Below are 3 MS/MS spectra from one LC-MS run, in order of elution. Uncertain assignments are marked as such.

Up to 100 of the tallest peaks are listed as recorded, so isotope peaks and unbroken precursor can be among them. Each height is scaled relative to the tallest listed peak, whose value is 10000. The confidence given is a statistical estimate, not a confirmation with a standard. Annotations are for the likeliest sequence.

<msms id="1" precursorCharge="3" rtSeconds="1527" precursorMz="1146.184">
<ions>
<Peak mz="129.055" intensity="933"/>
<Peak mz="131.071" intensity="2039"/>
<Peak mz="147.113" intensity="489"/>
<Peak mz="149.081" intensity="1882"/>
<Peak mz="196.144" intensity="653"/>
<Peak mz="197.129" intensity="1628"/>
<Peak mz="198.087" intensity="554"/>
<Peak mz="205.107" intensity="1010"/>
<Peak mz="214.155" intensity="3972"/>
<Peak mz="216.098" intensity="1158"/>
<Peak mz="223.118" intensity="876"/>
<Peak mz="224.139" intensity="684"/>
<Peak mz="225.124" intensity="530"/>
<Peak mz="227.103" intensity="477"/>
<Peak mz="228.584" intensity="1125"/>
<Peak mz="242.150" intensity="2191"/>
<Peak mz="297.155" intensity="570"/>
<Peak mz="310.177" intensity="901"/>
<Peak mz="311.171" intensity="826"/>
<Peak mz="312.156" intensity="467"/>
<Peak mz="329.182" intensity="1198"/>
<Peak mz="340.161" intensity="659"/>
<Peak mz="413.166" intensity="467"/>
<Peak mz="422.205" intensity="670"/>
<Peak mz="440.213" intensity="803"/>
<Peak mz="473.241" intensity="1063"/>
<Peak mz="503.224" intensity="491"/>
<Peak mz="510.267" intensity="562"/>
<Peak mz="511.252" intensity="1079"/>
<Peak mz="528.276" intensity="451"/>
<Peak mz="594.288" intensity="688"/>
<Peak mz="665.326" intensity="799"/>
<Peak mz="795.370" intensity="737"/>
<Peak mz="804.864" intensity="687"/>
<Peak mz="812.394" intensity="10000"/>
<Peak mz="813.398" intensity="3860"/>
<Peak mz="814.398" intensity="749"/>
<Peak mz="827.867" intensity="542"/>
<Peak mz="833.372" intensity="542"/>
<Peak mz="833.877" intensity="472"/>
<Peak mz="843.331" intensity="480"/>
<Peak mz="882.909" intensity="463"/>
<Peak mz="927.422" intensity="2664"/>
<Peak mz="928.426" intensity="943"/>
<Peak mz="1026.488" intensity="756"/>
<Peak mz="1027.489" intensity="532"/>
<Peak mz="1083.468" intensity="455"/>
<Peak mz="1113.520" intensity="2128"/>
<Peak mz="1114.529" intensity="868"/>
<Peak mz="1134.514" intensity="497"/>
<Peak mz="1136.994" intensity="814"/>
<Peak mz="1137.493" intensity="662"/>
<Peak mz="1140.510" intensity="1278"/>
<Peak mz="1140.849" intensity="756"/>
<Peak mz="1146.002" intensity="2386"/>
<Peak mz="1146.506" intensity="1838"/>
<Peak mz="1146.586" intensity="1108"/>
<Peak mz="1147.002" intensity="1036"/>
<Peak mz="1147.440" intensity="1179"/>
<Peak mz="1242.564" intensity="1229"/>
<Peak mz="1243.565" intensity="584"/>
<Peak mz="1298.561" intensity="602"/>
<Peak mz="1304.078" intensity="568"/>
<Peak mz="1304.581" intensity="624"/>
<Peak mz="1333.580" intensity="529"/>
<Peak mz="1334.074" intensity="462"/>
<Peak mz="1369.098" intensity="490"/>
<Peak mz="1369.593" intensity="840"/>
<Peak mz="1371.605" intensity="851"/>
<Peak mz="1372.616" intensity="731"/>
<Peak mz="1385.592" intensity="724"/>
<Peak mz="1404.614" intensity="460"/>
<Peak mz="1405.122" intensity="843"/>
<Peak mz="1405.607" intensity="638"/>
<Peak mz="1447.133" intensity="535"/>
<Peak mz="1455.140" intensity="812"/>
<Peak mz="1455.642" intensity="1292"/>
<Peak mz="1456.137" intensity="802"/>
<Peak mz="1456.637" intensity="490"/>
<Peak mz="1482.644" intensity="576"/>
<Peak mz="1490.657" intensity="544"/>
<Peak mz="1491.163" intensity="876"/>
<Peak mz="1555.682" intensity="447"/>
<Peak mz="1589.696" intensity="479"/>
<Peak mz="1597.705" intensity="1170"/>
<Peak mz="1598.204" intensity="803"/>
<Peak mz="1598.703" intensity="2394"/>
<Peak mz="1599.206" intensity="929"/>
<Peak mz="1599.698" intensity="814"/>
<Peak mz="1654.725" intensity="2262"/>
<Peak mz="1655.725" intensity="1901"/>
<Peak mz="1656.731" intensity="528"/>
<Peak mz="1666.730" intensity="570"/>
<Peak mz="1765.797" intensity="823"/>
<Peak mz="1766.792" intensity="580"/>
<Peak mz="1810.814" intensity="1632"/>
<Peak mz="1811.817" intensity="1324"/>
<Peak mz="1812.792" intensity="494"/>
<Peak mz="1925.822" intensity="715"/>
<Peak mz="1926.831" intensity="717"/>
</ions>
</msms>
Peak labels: 147.113 [y(1)] | 198.087 [internal-SQ-18] | 214.155 [a(2)] | 216.098 [internal-SQ] | 224.139 [b(2)-18] | 225.124 [b(2)-17] | 227.103 [internal-PE] | 242.150 [b(2)] | 310.177 [y(2)] | 311.171 [b(3)-18] | 312.156 [b(3)-17] | 329.182 [b(3)] | 340.161 [internal-HTT] | 413.166 [internal-GPEE] | 440.213 [b(4)-17] | 473.241 [y(3)] | 503.224 [internal-PNQY] | 510.267 [b(5)-18] | 511.252 [b(5)-17] | 528.276 [b(5)] | 795.370 [y(6)-17] | 804.864 [b(16)-18^2+] | 812.394 [y(6)] | 813.398 [y(6) 13C] | 814.398 [y(6) 13C2] | 827.867 [y(14)^2+] | 833.372 [b(17)-18^2+] | 833.877 [b(17)-18^2+ 13C] | 882.909 [b(18)-18^2+] | 927.422 [y(7)] | 928.426 [y(7) 13C] | 1026.488 [y(8)] | 1027.489 [y(8) 13C] | 1113.520 [y(9)] | 1114.529 [y(9) 13C] | 1140.510 [parent-17^3+] | 1140.849 [parent-17^3+ 13C] | 1242.564 [y(10)] | 1243.565 [y(10) 13C] | 1304.078 [b(26)-18^2+] | 1304.581 [b(26)-18^2+ 13C] | 1333.580 [y(24)^2+] | 1334.074 [y(24)^2+ 13C] | 1369.098 [y(25)^2+] | 1369.593 [y(25)^2+ 13C] | 1371.605 [y(11)] | 1372.616 [y(11) 13C] | 1404.614 [y(26)^2+] | 1405.122 [y(26)^2+ 13C] | 1455.140 [y(27)^2+] | 1455.642 [y(27)^2+ 13C] | 1456.137 [y(27)^2+ 13C2] | 1456.637 [y(27)^2+ 13C3] | 1490.657 [y(28)^2+] | 1491.163 [y(28)^2+ 13C] | 1589.696 [y(30)-17^2+] | 1597.705 [y(13)] | 1654.725 [y(14)] | 1655.725 [y(14) 13C] | 1656.731 [y(14) 13C2] | 1666.730 [b(17)-17] | 1765.797 [b(18)-17] | 1766.792 [b(18)-17 13C] | 1810.814 [y(16)] | 1811.817 [y(16) 13C]
First choice: QLSQATAAATNHTTDN[Deamidated]GVGPEEESVDPNQYYK
How sure: 75%
Other possibilities: QLSQATAAATN[Deamidated]HTTDNGVGPEEESVDPNQYYK (15%)
Protein: Lysine--tRNA ligase (KARS1, Q15046)
Organism: Homo sapiens

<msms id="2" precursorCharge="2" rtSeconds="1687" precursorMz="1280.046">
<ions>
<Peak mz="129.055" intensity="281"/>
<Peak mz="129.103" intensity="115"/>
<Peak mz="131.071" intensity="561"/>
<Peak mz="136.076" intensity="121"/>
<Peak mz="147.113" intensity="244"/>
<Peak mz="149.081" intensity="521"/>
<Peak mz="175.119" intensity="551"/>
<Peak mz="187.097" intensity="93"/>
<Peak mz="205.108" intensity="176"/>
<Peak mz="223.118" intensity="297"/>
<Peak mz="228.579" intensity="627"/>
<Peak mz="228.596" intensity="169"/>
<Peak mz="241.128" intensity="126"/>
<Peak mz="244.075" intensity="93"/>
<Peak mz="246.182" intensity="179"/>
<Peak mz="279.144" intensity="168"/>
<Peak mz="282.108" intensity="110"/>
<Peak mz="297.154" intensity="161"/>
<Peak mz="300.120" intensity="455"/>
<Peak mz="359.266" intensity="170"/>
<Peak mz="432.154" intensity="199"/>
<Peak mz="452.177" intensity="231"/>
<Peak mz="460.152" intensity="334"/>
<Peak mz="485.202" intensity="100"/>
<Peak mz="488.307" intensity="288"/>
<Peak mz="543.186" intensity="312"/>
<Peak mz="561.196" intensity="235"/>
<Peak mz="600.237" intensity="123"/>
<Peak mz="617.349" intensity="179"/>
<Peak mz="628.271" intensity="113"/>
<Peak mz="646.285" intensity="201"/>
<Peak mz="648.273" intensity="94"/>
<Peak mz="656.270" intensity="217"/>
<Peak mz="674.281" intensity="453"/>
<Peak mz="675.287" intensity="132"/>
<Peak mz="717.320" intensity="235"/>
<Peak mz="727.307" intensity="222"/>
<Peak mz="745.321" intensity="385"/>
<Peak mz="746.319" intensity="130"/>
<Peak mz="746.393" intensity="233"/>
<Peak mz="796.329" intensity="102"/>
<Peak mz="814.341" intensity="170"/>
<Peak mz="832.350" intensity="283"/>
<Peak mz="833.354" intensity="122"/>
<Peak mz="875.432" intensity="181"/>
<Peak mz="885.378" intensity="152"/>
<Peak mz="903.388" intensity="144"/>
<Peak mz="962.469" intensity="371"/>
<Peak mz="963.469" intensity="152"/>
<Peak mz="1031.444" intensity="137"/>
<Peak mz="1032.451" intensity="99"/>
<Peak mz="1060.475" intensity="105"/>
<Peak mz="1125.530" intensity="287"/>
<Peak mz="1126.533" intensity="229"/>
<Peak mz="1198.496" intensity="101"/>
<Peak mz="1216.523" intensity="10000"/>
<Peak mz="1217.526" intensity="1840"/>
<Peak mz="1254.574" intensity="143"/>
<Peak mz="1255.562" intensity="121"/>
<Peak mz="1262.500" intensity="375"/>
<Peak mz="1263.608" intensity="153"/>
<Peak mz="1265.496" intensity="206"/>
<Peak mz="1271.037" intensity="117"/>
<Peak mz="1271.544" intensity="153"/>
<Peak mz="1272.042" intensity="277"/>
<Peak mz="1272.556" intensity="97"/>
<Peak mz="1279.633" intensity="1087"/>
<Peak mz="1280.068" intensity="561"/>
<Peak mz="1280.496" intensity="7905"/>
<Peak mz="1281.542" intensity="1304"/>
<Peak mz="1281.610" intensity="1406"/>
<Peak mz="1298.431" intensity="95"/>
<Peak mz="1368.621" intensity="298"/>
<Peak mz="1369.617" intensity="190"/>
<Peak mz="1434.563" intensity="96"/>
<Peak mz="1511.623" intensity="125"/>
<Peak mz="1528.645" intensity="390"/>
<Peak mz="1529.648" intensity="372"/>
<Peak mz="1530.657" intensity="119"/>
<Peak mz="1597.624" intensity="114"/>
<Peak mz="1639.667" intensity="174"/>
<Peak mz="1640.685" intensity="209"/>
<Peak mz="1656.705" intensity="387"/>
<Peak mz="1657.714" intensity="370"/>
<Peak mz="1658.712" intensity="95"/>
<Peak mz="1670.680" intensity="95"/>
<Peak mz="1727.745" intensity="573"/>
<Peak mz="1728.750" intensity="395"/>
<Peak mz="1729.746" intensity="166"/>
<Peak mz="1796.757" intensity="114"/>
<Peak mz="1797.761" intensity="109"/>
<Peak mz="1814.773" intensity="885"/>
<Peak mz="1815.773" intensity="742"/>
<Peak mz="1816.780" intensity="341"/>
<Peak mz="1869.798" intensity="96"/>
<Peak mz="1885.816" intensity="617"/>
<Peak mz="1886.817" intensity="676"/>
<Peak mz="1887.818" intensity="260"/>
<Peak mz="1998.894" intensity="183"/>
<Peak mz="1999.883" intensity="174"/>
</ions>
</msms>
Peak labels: 129.103 [y(1)-18] | 136.076 [Y immonium] | 147.113 [y(1)] | 246.182 [y(2)] | 282.108 [b(3)-18] | 300.120 [b(3)] | 359.266 [y(3)] | 432.154 [a(4)] | 460.152 [b(4)] | 488.307 [y(4)] | 543.186 [b(5)-18] | 561.196 [b(5)] | 617.349 [y(5)] | 646.285 [a(6)] | 656.270 [b(6)-18] | 674.281 [b(6)] | 675.287 [b(6) 13C] | 717.320 [a(7)] | 727.307 [b(7)-18] | 745.321 [b(7)] | 746.319 [b(7) 13C] | 746.393 [y(6)] | 814.341 [b(8)-18] | 832.350 [b(8)] | 833.354 [b(8) 13C] | 875.432 [y(7)] | 885.378 [b(9)-18] | 903.388 [b(9)] | 962.469 [y(8)] | 963.469 [y(8) 13C] | 1031.444 [b(10)] | 1032.451 [b(10) 13C] | 1125.530 [y(9)] | 1126.533 [y(9) 13C] | 1254.574 [y(10)] | 1271.037 [parent-18^2+] | 1271.544 [parent-18^2+ 13C] | 1272.042 [parent-18^2+ 13C2] | 1368.621 [y(11)] | 1369.617 [y(11) 13C] | 1434.563 [b(13)] | 1511.623 [y(12)-17] | 1528.645 [y(12)] | 1529.648 [y(12) 13C] | 1530.657 [y(12) 13C2] | 1597.624 [b(14)] | 1639.667 [y(13)-17] | 1656.705 [y(13)] | 1657.714 [y(13) 13C] | 1658.712 [y(13) 13C2] | 1727.745 [y(14)] | 1728.750 [y(14) 13C] | 1729.746 [y(14) 13C2] | 1796.757 [y(15)-18] | 1797.761 [y(15)-18 13C] | 1814.773 [y(15)] | 1815.773 [y(15) 13C] | 1816.780 [y(15) 13C2] | 1885.816 [y(16)] | 1886.817 [y(16) 13C] | 1887.818 [y(16) 13C2] | 1998.894 [y(17)] | 1999.883 [y(17) 13C]
First choice: PSDC[Carbamidomethyl]TLASAQC[Carbamidomethyl]NEYSEEEELVK
How sure: 99%
Other possibilities: none close
Mods: carbamidomethylation on C4 and carbamidomethylation on C11
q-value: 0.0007
Protein: ATP-dependent RNA helicase DHX30 (DHX30, Q7L2E3)
Organism: Homo sapiens

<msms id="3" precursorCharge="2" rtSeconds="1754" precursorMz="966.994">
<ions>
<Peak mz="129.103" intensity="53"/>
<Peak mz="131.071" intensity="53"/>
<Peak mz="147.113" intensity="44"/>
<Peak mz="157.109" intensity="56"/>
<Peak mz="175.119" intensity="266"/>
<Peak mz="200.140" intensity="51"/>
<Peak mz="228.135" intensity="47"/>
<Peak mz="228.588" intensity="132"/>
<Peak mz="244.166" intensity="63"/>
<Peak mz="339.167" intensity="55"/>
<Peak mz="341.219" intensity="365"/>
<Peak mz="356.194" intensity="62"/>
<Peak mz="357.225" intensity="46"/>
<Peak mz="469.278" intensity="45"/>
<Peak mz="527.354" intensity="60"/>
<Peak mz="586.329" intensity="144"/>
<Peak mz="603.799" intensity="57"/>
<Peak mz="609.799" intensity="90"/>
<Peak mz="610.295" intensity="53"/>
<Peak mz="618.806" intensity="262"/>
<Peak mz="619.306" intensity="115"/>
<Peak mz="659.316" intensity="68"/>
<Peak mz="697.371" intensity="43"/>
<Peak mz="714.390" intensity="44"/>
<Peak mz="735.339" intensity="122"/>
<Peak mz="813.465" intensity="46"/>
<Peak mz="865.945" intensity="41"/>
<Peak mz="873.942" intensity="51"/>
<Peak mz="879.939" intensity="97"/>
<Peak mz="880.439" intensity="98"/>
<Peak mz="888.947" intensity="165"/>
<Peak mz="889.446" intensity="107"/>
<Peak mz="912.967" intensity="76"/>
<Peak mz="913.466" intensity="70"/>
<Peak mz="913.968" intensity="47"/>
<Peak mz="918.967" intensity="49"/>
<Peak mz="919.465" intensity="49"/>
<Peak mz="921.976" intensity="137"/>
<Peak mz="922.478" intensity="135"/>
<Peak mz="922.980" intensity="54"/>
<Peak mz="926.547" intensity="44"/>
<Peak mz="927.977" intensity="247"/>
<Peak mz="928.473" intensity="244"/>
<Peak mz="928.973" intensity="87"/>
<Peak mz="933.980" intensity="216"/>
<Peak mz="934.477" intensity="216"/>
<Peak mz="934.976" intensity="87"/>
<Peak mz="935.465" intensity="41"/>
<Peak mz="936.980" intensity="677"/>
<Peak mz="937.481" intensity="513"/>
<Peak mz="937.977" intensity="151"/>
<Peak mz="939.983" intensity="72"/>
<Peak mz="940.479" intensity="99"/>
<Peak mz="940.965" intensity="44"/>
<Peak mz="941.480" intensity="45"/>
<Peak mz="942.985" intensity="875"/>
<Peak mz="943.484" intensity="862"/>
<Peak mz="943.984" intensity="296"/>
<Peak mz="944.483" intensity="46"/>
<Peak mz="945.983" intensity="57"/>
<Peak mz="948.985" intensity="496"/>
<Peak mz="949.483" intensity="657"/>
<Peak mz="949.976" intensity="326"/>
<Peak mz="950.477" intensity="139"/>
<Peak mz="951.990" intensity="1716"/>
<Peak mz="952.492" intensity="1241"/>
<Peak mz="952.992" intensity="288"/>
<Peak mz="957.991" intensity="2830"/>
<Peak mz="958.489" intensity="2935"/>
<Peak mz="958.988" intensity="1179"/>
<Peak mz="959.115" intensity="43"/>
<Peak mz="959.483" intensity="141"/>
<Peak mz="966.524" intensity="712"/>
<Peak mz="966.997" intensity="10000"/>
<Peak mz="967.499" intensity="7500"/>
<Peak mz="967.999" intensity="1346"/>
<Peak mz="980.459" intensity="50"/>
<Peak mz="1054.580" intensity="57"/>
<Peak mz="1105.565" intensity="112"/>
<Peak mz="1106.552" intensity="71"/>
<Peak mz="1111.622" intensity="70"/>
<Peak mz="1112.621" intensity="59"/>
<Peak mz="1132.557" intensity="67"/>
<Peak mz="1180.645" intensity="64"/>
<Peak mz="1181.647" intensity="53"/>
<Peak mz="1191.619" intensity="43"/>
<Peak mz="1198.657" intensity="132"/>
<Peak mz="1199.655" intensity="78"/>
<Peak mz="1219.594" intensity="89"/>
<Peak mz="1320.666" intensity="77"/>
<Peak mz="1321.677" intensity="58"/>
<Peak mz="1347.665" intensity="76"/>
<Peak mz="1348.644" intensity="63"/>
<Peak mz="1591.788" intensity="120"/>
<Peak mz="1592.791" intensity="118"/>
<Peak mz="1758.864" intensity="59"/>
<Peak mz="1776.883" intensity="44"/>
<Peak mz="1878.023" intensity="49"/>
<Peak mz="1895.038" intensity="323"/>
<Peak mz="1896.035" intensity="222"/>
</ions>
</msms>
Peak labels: 129.103 [y(1)-18] | 147.113 [y(1)] | 228.135 [a(3)] | 244.166 [y(2)] | 341.219 [y(3)] | 469.278 [y(4)] | 865.945 [y(16)-17^2+] | 957.991 [parent-17^2+] | 958.489 [parent-17^2+ 13C] | 958.988 [parent-17^2+ 13C2] | 959.483 [parent-17^2+ 13C3] | 1105.565 [b(11)] | 1320.666 [y(11)] | 1321.677 [y(11) 13C] | 1591.788 [b(15)] | 1592.791 [b(15) 13C]
First choice: SPAGSIVHELNPNFQPPK as its M+1 isotope
How sure: 65%
Other possibilities: none close

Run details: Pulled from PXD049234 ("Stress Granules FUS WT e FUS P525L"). The analysed material came from Homo sapiens. The study characterises the protein content of stress granules in a neural human cell model carrying wild-type FUS or the ALS-linked FUS P525L mutant. Stress granules induced by arsenite were immunoprecipitated through GFP-tagged G3BP1, with beads-only controls, in triplicate. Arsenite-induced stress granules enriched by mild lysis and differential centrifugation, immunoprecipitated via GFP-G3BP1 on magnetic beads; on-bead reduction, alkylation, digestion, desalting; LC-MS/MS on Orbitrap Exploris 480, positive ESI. Sample conditions: material: stress granule immunoprecipitate; genotype: FUS P525L; treatment: anti-GFP pull-down (GFP-G3BP1); stress: sodium arsenite 0.5 mM. The digestion used trypsin. Mass spectrometer Orbitrap Exploris 480, fragmentation HCD.